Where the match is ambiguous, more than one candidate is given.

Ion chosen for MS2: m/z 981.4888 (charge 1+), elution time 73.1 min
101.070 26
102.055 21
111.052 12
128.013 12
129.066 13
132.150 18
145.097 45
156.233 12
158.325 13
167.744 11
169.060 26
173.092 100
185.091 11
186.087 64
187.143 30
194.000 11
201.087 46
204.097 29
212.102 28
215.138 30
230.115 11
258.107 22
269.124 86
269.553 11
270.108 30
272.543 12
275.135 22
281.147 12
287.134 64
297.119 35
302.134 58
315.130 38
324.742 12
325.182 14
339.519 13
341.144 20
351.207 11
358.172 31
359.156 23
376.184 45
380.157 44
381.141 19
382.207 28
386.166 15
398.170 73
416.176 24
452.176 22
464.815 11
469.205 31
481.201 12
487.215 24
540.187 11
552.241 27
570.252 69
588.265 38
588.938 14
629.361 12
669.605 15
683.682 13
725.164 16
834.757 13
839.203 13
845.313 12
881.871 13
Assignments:
281.147 y2+
173.092 b2+
302.134 b3+
359.156 b4+
487.215 b5+
588.265 b6+
341.144 b4-H2O+
469.205 b5-H2O+
570.252 b6-H2O+
145.097 a2+
258.107 internal AEG
269.124 internal GQT-H2O
287.134 internal GQT
297.119 internal EGQ-H2O
315.130 internal EGQ
386.166 internal AEGQ
416.176 internal EGQT
101.070 immonium Q
102.055 immonium E
Possible sequences:
* TAEGQTIVY 99%
Modifications: none
Molecular formula: C43H68N10O16
Monoisotopic mass: 980.4815 Da
Precursor error: +0.0 ppm
Matched intensity: 44%
Cleavages seen: 6 of 8
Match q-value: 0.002
Residues the ladder does not order: T1-A2, V8-Y9

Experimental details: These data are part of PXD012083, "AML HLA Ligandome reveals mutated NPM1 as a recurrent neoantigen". The biological source of the sample is Homo sapiens. Experimental condition: material: peripheral blood mononuclear cells; clinical group: acute myeloid leukemia; extract: HLA-bound peptides (immunoprecipitation). Enzyme field: none; sample not digested. Fragmentation | HCD.